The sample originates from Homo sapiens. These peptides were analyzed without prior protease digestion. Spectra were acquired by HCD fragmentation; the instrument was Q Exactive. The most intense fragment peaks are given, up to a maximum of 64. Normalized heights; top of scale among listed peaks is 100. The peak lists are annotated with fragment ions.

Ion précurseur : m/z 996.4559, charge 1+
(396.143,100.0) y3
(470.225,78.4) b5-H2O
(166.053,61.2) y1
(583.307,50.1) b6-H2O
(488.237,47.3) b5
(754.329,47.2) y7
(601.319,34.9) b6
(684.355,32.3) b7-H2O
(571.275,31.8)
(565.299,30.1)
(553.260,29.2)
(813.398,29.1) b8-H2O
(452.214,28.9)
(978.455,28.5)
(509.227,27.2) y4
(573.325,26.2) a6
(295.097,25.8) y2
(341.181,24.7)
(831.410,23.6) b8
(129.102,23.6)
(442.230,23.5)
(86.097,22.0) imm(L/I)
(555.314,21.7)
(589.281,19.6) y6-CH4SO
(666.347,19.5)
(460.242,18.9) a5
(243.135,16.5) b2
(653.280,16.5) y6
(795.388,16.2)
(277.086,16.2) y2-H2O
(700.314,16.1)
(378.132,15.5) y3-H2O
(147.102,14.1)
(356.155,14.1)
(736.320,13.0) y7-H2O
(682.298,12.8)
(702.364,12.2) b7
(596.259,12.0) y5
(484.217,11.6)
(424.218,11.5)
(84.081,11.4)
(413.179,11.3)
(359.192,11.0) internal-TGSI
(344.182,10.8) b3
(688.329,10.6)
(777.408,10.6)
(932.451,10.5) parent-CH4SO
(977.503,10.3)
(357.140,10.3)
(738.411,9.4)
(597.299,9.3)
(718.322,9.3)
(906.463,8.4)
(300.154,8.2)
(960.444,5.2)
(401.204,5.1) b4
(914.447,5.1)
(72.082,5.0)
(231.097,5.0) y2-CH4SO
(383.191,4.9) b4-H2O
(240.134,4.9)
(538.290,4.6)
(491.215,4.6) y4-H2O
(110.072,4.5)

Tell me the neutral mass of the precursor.
995.449 Da [(m/z − 1.00728) × 1].

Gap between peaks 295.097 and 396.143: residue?
The distance between the peaks is 101.046, which fits the residue mass of threonine (T), 101.048.

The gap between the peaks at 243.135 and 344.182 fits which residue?
The peaks are 101.047 apart, matching threonine (T) with residue mass 101.048.

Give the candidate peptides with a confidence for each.
IETGSITEM[Oxidation]
Certainty: 99%

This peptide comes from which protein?
DNA repair protein RAD51 homolog 1 (RAD51, Q06609), residues 117 to 125.